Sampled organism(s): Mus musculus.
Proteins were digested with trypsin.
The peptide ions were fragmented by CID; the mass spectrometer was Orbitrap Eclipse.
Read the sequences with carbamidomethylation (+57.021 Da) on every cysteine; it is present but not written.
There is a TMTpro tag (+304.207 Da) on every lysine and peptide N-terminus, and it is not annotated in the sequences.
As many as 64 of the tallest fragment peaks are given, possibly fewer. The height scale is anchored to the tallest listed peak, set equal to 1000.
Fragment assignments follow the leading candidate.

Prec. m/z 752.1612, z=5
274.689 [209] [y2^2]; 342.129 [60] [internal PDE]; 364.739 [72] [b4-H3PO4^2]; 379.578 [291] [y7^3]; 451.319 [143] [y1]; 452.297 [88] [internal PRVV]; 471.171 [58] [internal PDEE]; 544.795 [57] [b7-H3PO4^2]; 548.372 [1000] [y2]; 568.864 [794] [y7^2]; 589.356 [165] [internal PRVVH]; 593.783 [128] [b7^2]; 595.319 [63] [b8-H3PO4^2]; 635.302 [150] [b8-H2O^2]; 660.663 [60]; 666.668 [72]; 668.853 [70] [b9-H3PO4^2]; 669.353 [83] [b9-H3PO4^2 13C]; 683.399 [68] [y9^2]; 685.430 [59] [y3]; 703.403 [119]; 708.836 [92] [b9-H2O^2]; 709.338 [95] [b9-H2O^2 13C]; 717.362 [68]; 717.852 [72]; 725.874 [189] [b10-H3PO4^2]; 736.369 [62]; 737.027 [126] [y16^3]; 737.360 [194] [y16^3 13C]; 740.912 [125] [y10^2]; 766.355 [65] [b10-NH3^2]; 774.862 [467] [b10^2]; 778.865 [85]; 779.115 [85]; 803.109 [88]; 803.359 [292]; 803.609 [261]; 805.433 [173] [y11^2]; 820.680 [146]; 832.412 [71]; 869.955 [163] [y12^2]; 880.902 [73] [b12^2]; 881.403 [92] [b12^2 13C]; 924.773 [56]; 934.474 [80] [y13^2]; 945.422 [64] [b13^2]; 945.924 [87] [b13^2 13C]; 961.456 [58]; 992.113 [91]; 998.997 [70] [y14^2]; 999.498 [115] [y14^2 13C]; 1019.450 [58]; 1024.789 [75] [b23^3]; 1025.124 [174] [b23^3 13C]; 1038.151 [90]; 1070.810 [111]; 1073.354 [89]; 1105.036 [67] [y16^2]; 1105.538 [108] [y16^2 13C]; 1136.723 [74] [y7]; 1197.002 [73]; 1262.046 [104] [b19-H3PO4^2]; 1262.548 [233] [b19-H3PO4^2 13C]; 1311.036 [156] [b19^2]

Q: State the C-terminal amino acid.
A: Lysine, symbol K.

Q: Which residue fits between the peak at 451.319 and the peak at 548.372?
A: Observed 97.053, residue mass 97.053, matched to proline (P).

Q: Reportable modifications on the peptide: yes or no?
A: Yes, the peptide bears phosphorylation on S3.

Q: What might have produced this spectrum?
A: RVS[Phospho]VCAETFNPDEEEEDNDPRVVHPK (prob. 99%)

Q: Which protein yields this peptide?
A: cAMP-dependent protein kinase type II-alpha regulatory subunit (Prkar2a, P12367), residues 94 to 119.

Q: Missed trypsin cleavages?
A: 2, after R1 and R21.